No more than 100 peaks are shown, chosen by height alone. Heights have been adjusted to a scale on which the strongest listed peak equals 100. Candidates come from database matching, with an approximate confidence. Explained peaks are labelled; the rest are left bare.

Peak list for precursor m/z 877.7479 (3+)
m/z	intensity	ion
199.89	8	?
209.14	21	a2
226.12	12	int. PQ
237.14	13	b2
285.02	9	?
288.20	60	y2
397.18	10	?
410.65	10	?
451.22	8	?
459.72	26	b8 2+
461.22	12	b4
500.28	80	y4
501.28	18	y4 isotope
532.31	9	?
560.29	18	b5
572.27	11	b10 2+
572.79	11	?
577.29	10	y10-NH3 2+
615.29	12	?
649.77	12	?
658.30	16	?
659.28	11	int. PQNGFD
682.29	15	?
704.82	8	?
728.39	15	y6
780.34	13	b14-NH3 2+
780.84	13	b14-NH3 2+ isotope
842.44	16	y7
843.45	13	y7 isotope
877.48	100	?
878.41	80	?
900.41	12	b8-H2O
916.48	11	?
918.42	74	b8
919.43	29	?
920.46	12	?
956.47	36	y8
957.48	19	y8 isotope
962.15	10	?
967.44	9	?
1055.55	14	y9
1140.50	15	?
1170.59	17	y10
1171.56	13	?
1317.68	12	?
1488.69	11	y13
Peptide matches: {"HVSHVGWDPQNGFDVNNLDPDLR": "99%"}
Calculated monoisotopic mass: 2630.2262 Da
Error: -1.6 ppm
Intensity explained: 56%
Measured neutral mass: 2630.222 Da
Residues whose order the peaks leave open: H1-V2, S3-H4, G6-D8, P9-Q10, N11-F13, L18-D19, P20-D21, L22-R23

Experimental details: Taxonomy: Mus musculus. The proteins were cleaved with trypsin. Run on Orbitrap Exploris 480, fragmented with HCD.